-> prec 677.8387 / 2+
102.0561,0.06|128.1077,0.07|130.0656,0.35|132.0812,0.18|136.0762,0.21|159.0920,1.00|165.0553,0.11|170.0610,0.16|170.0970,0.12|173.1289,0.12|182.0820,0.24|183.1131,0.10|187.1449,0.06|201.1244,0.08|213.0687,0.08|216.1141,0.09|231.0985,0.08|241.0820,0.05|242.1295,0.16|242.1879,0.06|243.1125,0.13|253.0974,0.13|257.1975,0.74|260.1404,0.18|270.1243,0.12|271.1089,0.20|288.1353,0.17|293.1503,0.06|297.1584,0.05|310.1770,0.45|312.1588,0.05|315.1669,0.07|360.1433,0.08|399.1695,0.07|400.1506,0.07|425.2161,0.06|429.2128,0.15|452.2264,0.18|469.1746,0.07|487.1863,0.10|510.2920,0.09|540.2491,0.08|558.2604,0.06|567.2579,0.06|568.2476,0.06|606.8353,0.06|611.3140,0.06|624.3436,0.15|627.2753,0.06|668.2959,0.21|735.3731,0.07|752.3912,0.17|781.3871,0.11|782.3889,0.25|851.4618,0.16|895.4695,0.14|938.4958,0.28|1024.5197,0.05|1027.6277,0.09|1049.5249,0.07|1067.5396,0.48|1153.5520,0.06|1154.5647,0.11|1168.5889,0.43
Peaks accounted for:
immonium E 102.06
immonium Y 136.08
immonium W 159.09
int. SI-CO 173.13
y1+ 182.08
int. SI-H2O 183.11
int. SI 201.12
int. TE 231.10
int. IK 242.19
a2+ 260.14
b2-H2O+ 270.12
b2+ 288.14
y2-NH3+ 293.15
int. SVQ-H2O 297.16
y2+ 310.18
int. SVQ 315.17
b3-H2O+ 399.17
int. SVQN 429.21
y4+ 510.29
y5+ 624.34
y6-NH3+ 735.37
y6+ 752.39
y7+ 851.46
y8+ 938.50
y9-H2O+ 1049.52
y9+ 1067.54
y10+ 1168.59
Proposed peptide: WTESVQNSIKY
Confidence: 99%
PTMs: none; Explained intensity: 52%; Bonds covered: 9 of 10; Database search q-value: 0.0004; Protein's organism: Homo sapiens; Measured neutral mass: 1353.663 Da; Stretches of unproven order: S8-I9

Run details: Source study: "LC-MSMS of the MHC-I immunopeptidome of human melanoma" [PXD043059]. Sample source (organism): Homo sapiens. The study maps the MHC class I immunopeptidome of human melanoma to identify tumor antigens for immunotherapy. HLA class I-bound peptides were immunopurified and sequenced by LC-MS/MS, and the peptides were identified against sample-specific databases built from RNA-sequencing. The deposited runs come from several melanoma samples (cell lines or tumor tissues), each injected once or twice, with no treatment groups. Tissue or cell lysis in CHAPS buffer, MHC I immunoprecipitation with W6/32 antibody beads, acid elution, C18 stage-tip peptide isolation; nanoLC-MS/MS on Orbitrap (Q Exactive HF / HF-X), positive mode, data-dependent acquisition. The sample: extract: MHC class I immunoprecipitated peptides. The peptides were not produced by a protease digestion step.